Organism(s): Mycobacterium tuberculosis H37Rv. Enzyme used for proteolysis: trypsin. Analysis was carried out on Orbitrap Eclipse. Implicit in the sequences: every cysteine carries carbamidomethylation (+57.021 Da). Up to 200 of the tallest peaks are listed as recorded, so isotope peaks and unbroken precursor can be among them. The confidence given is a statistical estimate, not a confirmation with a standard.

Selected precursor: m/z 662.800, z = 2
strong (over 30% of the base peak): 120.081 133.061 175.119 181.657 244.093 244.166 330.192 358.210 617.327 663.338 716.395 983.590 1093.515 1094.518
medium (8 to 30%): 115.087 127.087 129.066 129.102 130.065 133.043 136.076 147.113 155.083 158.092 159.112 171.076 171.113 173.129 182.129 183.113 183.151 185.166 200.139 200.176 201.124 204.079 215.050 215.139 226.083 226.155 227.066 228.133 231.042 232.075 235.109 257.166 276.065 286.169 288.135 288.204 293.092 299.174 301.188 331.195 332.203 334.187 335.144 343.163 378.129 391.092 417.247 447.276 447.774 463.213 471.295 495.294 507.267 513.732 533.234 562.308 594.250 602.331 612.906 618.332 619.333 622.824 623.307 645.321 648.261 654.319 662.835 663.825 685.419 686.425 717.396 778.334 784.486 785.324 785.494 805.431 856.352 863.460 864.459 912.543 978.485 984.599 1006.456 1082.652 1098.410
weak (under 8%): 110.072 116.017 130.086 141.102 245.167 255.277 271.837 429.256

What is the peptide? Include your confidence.
  ACDDFVAEEIR, probability 90%

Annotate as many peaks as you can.
175.119	y1
120.081	imm. F
716.395	y6
617.327	y5
1093.515	y9
1094.518	y9 13C
288.204	y2
863.460	y7
978.485	y8
618.332	y5 13C
232.075	b2
864.459	y7 13C
204.079	a2
717.396	y6 13C
417.247	y3
133.043	imm. C(cam)
378.129	internal DDF
391.092	internal CDD
158.092	y1-NH3
619.333	y5 13C2

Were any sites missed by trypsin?
None.

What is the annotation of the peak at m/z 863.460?
Peak m/z 863.460 -> y7: the last 7 residues (FVAEEIR), charge 1+.

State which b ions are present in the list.
b2.